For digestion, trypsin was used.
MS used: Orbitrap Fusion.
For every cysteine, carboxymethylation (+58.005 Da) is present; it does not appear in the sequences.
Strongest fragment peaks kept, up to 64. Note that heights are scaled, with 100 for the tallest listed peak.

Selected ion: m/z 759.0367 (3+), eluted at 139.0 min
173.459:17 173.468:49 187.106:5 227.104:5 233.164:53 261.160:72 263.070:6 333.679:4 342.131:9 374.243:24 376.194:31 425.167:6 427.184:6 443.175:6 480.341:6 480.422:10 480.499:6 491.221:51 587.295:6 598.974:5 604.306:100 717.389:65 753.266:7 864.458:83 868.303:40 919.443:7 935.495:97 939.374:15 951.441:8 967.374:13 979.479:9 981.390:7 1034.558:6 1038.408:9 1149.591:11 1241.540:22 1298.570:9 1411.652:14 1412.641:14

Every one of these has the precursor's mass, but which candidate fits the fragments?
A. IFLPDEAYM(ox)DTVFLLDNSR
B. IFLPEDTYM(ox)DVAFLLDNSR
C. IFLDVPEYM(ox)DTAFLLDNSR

IFLPEDTYM(ox)DVAFLLDNSR, candidate B.

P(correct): 99%
Peak labels: int. PE at 227.104; a2 at 233.164; b2 at 261.160; int. M(ox)D at 263.070; int. PED at 342.131; b3 at 374.243; y3 at 376.194; int. PEDT at 443.175; y4 at 491.221; y5 at 604.306; y6 at 717.389; y7 at 864.458; y8 at 935.495; y16²⁺ at 951.441; b8 at 979.479; y9 at 1034.558; y10 at 1149.591; b10 at 1241.540; b12 at 1411.652